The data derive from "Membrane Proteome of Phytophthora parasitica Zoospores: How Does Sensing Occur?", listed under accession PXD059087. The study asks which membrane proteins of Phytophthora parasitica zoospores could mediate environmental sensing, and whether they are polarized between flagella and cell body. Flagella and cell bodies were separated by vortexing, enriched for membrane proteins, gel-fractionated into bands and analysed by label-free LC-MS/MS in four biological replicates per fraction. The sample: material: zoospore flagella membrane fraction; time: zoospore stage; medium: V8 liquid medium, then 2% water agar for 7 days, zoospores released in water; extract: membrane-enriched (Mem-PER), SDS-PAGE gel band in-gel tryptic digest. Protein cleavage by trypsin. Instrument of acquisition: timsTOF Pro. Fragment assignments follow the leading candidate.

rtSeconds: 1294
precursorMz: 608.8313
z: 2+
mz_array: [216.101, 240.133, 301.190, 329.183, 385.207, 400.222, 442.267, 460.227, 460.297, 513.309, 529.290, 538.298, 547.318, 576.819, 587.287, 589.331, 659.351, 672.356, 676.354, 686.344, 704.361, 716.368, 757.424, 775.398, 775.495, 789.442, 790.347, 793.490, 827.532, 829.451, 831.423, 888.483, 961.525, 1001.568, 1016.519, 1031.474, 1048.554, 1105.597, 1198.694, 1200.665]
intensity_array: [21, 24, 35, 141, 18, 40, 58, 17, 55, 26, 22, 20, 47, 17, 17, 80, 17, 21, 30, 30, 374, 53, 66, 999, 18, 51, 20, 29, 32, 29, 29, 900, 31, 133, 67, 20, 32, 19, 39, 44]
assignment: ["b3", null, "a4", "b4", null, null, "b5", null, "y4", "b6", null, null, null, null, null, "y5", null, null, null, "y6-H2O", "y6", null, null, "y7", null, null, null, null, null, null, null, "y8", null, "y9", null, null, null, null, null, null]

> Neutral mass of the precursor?
Neutral mass: 1215.648 Da; formula: (m/z − 1.00728) × 2.

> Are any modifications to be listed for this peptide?
No, there is none to report.

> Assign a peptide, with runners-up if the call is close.
SGAIIADETLAR
Chance of being right: 99%